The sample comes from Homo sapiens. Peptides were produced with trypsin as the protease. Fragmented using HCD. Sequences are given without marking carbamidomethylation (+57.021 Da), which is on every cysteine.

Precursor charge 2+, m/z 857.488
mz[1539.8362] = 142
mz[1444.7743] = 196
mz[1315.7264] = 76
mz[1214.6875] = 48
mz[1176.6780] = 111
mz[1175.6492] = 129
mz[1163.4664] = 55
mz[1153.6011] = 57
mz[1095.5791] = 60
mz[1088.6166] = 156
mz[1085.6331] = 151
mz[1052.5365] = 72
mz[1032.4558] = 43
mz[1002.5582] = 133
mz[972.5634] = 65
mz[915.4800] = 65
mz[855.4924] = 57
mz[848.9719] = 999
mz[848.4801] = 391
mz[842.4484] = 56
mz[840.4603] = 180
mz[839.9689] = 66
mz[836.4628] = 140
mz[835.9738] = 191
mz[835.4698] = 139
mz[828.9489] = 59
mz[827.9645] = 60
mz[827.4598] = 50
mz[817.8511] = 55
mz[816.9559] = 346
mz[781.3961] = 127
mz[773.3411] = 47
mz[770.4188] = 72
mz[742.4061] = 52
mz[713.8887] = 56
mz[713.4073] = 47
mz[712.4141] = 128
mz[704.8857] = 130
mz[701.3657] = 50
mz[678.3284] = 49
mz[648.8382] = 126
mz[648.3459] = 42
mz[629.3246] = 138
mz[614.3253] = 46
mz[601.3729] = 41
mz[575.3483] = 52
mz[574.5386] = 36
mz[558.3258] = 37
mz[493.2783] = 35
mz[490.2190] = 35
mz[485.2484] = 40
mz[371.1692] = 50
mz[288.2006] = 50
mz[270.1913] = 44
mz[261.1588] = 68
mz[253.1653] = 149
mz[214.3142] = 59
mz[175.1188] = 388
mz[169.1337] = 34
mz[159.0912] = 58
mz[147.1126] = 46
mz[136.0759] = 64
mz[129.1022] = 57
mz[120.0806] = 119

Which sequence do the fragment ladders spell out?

Precursor: m/z 857.488; charge: 2+; neutral mass: 1712.961 Da.

y series, read from the C-terminus, beginning at water plus a proton (19.018):
y1 175.1188: +156.1010 = R
y2 288.2006: +113.0818 = L/I
y? 575.3483: +287.1477 = possibly M + R (order not shown)
y? 712.4141: +137.0658 = H
y? 972.5634: +260.1493 = possibly F + L/I (order not shown)
y? 1085.6331: +113.0697 = L/I
y? 1214.6875: +129.0544 = E
y? 1315.7264: +101.0389 = T
y? 1444.7743: +129.0479 = E
Last y -> MH+ (whole peptide): 269.19 = possibly L/I + R (order not shown)

b series, N-terminal end first, starting from the mass of a proton (1.007):
b2 270.1913: +269.1840 = possibly L/I + R (order not shown)
b? 629.3246: +359.1333 = an unresolved gap
b? 742.4061: +113.0815 = L/I
b? 855.4924: +113.0863 = L/I
b? 1002.5582: +147.0658 = F
b? 1539.8362: +537.2780 = an unresolved gap
Interval from the last b ion to the full peptide (MH+ less H2O): 156.12 = R

These steps get as far as {269.1840}ETELLFH{287.1477}LR, leaving the gaps open. Each L may be isoleucine.

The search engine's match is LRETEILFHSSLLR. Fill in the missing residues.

Gap 269.1840 -> LR (269.185)
Gap 287.1477 -> SSL (287.148)
Peptide mass: 1712.957 Da (calculated).

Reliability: firm, 99%
Peak identities:
- 848.9719: p-NH3++
- 848.4801: p-H2O++
- 175.1188: y(1)
- 1444.7743: y(12)
- 1085.6331: y(9)
- 253.1653: b(2)-NH3
- 1539.8362: b(13)
- 629.3246: b(5)
- 1002.5582: b(8)
- 704.8857: b(12)-H2O++
- 712.4141: y(6)
- 648.8382: b(11)-NH3++
- 120.0806: F immonium
- 1315.7264: y(11)
- 770.4188: b(13)++
- 261.1588: internal LF
- 972.5634: y(8)
- 855.4924: b(7)
- 842.4484: y(7)-NH3
- 713.8887: b(12)++
- 575.3483: y(5)
- 742.4061: b(6)
- 288.2006: y(2)
- 1214.6875: y(10)
- 270.1913: b(2)
- 648.3459: b(11)-H2O++
- 485.2484: internal LFHS
- 558.3258: y(5)-NH3
- 493.2783: b(8)-NH3++